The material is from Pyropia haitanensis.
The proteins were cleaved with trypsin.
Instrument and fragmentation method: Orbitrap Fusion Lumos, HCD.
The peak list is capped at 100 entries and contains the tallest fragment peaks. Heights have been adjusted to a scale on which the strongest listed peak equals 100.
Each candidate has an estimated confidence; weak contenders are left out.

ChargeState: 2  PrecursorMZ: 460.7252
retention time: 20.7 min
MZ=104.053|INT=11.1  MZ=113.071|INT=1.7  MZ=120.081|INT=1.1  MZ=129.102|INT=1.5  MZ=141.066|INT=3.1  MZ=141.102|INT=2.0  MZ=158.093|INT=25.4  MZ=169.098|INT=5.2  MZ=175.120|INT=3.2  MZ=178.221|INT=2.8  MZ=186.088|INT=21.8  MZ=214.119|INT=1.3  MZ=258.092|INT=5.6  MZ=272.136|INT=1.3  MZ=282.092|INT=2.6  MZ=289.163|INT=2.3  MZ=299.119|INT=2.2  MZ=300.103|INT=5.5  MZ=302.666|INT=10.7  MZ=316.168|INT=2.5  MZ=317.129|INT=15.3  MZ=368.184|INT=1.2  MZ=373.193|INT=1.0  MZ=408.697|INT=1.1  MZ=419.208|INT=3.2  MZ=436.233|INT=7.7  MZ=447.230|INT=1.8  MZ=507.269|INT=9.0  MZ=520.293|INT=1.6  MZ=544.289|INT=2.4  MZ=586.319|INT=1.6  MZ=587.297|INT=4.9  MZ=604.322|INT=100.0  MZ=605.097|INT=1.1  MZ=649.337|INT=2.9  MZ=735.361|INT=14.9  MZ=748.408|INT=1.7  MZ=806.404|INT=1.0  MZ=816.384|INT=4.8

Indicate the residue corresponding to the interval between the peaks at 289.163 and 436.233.
With a residue mass of 147.068, phenylalanine (F) matches the gap of 147.070.

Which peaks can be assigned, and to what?
imm(M) 104.053; imm(F) 120.081; int. PA-CO 141.102; a2 158.093; int. PA 169.098; y1 175.120; b2 186.088; y3-NH3 272.136; y3 289.163; b3-H2O 299.119; b3-NH3 300.103; y6++ 302.666; int. PAF 316.168; b3 317.129; y7++ 368.184; y4-NH3 419.208; y4 436.233; y5 507.269; y6-NH3 587.297; y6 604.322; y7 735.361; y8 806.404

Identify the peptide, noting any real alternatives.
NAMPAFGGR
P(correct): 99%
Could also be: n/a

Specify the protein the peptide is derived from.
Cytochrome c6 (petJ, Q8WKJ8, Pyropia yezoensis), residues 81 to 89; the same sequence is also encoded elsewhere (other genes: 1).

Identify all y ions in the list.
y1, y3, y4, y5, y6, y7 and y8.

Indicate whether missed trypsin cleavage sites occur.
No, none.

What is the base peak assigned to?
That's y6 at m/z 604.322, in other words the last 6 residues (PAFGGR), charge 1+.